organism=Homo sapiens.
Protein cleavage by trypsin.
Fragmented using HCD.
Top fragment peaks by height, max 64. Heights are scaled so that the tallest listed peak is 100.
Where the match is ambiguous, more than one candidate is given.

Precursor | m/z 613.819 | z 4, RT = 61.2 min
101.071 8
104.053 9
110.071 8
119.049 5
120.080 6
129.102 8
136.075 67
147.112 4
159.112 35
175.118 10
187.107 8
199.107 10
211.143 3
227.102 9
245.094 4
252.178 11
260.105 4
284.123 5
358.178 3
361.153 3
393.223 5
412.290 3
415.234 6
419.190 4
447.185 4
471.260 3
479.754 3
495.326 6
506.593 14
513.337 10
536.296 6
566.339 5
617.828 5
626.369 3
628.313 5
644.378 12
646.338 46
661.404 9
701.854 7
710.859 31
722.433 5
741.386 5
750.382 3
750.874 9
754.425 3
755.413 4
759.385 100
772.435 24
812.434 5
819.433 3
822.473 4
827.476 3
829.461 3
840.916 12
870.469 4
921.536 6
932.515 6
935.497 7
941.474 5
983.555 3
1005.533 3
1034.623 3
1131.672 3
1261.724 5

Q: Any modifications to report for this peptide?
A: No, nothing to report.

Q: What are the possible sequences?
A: KLGLTMQYPEGYLEALANRER (very high, 99%)

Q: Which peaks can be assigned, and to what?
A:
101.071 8 imm. Q
104.053 9 imm. M
110.071 8 ?
119.049 5 ?
120.080 6 ?
129.102 8 ?
136.075 67 imm. Y
147.112 4 ?
159.112 35 ?
175.118 10 y_1
187.107 8 ?
199.107 10 internal PE-CO
211.143 3 ?
227.102 9 internal PE
245.094 4 ?
252.178 11 ?
260.105 4 internal MQ
284.123 5 internal PEG
358.178 3 ?
361.153 3 internal TMQ
393.223 5 ?
412.290 3 b_4
415.234 6 y_7²⁺
419.190 4 ?
447.185 4 internal YPEG
471.260 3 ?
479.754 3 y_8²⁺
495.326 6 b_5-H2O
506.593 14 y_13³⁺
513.337 10 b_5
536.296 6 y_9²⁺
566.339 5 ?
617.828 5 y_10²⁺
626.369 3 b_6-H2O
628.313 5 y_5-NH3
644.378 12 b_6
646.338 46 y_11²⁺
661.404 9 ?
701.854 7 y_12-H2O²⁺
710.859 31 y_12²⁺
722.433 5 ?
741.386 5 ?
750.382 3 y_13-H2O²⁺
750.874 9 y_13-NH3²⁺
754.425 3 b_7-H2O
755.413 4 b_7-NH3
759.385 100 y_13²⁺
772.435 24 b_7
812.434 5 y_7-NH3
819.433 3 ?
822.473 4 ?
827.476 3 ?
829.461 3 y_7
840.916 12 y_14²⁺
870.469 4 ?
921.536 6 ?
932.515 6 ?
935.497 7 b_8
941.474 5 y_8-NH3
983.555 3 ?
1005.533 3 ?
1034.623 3 ?
1131.672 3 ?
1261.724 5 ?